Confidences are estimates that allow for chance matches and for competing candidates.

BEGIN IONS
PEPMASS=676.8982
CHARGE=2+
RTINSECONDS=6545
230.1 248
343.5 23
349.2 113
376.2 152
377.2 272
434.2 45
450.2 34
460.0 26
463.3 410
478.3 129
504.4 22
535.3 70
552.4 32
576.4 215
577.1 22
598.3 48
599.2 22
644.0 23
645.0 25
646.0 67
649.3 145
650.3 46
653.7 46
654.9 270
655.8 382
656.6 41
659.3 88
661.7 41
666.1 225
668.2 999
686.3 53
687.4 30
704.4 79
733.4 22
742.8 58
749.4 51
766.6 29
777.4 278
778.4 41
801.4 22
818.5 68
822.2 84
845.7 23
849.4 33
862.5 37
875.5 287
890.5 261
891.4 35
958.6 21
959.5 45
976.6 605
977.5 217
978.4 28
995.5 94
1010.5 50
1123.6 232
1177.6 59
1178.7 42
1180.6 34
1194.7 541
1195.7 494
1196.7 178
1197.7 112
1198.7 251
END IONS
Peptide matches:
* [+229.1629]-FTGNQISK[+229.1629] 99%
PTMs: a TMT 6/10/11-plex tag on the N-terminus and a TMT 6/10/11-plex tag on K8 | Elemental formula: C55[13C]8H103N13[15N]2O17 | Calculated mass: 1351.7865 Da | Error: -3.5 ppm | Matched intensity: 50% | Bonds covered: 7 of 7 | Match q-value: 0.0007 | Protein: Xylulose kinase (Xylb, Q3MIF4) | Residues: 171-178 | Taxon: Rattus norvegicus
Annotation: a1 = 349.2 | y1 = 376.2 | b1 = 377.2 | a2 = 450.2 | y2 = 463.3 | b2 = 478.3 | b3 = 535.3 | y3 = 576.4 | b4 = 649.3 | b4 isotope = 650.3 | prec-H2O^2+ = 668.2 | y4 = 704.4 | a5 = 749.4 | b5 = 777.4 | b5 isotope = 778.4 | y5-NH3 = 801.4 | y5 = 818.5 | a6 = 862.5 | y6 = 875.5 | b6 = 890.5 | b6 isotope = 891.4 | y7 = 976.6

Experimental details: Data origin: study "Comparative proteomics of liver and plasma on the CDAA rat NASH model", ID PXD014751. The sample originates from Rattus norvegicus. The sample: strain: Han Wistar (RjHan:WI); time: 12 weeks on diet; diet: CDAA and CSAA animals mixed in one TMT plex. The sample was digested using trypsin. Instrument: Orbitrap Fusion Lumos (fragmentation by CID). Expect fragment mass errors of up to 0.5 m/z.